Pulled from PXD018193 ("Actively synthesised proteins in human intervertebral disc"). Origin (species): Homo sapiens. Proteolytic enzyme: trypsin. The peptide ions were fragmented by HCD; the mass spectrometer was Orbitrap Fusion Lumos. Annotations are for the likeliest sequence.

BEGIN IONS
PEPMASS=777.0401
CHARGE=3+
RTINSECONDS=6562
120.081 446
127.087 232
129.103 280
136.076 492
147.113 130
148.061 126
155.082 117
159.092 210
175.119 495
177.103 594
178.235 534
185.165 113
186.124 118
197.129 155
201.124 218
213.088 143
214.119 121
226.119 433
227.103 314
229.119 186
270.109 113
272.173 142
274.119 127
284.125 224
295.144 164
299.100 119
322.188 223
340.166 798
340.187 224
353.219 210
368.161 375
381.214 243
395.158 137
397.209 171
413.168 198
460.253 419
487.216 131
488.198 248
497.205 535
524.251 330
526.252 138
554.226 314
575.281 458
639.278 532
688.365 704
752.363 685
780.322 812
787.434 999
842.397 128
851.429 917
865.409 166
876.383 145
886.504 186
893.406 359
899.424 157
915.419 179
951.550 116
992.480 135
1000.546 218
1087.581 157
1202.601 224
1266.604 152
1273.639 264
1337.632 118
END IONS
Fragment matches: 175.12 y1 | 524.25 y4 | 639.28 y5 | 752.36 y6 | 851.43 y7 | 1266.60 y11 | 1337.63 y12 | 368.16 b2 | 497.21 b3 | 554.23 b4 | 780.32 b6 | 893.41 b7 | 992.48 b8 | 460.25 y4-CH4SO | 575.28 y5-CH4SO | 688.37 y6-CH4SO | 787.43 y7-CH4SO | 886.50 y8-CH4SO | 1000.55 y9-CH4SO | 1087.58 y10-CH4SO | 1202.60 y11-CH4SO | 1273.64 y12-CH4SO | 177.10 a1 | 340.17 a2 | 865.41 a7 | 127.09 internal GP-CO | 155.08 internal GP | 186.12 internal NV-CO | 201.12 internal LD-CO | 214.12 internal NV | 227.10 internal PE | 229.12 internal LD | 284.13 internal EGP | 340.19 internal PEL | 397.21 internal GPEL | 413.17 internal EGPE | 120.08 imm. F | 136.08 imm. Y
Proposed sequence: [Carbamidomethyl]-FYEGPELVADSNVVLDTTM[Oxidation]R
Estimated confidence: moderate, 70%
Next best: none